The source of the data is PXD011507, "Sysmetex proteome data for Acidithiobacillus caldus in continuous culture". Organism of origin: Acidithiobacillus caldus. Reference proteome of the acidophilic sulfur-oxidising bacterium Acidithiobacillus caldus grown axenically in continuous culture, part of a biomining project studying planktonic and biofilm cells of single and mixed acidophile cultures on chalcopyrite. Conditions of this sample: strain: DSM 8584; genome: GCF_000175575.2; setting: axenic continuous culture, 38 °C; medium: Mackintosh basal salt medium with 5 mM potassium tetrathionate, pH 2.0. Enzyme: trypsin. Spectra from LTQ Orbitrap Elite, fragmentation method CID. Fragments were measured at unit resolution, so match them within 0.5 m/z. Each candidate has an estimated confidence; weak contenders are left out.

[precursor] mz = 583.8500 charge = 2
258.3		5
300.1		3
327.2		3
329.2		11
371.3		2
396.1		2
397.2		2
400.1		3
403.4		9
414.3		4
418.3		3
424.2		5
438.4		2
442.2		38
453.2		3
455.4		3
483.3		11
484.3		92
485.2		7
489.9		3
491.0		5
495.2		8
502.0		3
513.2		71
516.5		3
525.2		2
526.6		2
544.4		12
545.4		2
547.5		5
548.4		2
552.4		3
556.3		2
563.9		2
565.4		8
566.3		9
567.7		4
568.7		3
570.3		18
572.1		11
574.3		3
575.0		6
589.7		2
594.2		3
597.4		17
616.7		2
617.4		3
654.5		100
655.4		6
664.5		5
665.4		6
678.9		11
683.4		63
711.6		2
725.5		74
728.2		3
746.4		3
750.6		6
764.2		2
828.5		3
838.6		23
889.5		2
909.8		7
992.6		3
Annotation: 484.3 -> y4, 597.4 -> y5, 654.5 -> y6, 725.5 -> y7, 838.6 -> y8, 258.3 -> b3, 329.2 -> b4, 442.2 -> b5, 513.2 -> b6, 570.3 -> b7, 683.4 -> b8, 992.6 -> b11, 424.2 -> b5-H2O, 495.2 -> b6-H2O, 665.4 -> b8-H2O, 414.3 -> a5, 485.2 -> y4 isotope
Sequence: DAAALAGLPVLR, confident
Modifications: none
Molecular formula: C52H91N15O15
Calculated mass: 1165.6819 Da
Precursor error: +3.0 ppm
Explained intensity: 73%
From protein: Chaperone protein HscA homolog (hscA, A0A1E7YJM3)
Protein positions: 170-181
Measured neutral mass: 1165.685 Da
Stretches of unproven order: D1-A3, P9-L11